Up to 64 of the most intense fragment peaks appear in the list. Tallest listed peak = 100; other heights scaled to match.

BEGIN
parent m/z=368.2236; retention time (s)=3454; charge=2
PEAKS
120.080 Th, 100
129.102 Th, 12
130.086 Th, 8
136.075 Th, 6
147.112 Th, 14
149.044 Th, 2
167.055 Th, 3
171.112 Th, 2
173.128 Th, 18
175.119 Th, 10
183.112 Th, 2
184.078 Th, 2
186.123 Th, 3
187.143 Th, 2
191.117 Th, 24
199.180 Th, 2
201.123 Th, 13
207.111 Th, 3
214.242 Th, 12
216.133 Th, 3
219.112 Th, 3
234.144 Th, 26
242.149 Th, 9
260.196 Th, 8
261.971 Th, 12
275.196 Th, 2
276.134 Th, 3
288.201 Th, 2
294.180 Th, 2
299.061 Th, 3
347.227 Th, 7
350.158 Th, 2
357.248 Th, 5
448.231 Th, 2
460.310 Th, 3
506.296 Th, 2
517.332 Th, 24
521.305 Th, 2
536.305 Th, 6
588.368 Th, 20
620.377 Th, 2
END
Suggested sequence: FAGLISK (0.99)
Monoisotopic mass: 734.4327 Da; Share of listed intensity explained: 75%; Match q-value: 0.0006; Observed mass: 734.433 Da; Order taken from the database: none
Marked peaks: 147.112 = y1; 234.144 = y2; 347.227 = y3; 460.310 = y4; 517.332 = y5; 588.368 = y6; 219.112 = b2; 276.134 = b3; 129.102 = y1-H2O; 130.086 = y1-NH3; 216.133 = y2-H2O; 191.117 = a2; 171.112 = internal-GL; 173.128 = internal-IS-CO; 183.112 = internal-IS-H2O; 201.123 = internal-IS; 242.149 = internal-AGL; 120.080 = imm(F)

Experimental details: Proteins were subjected to digestion with trypsin. Spectra were acquired on Q Exactive HF.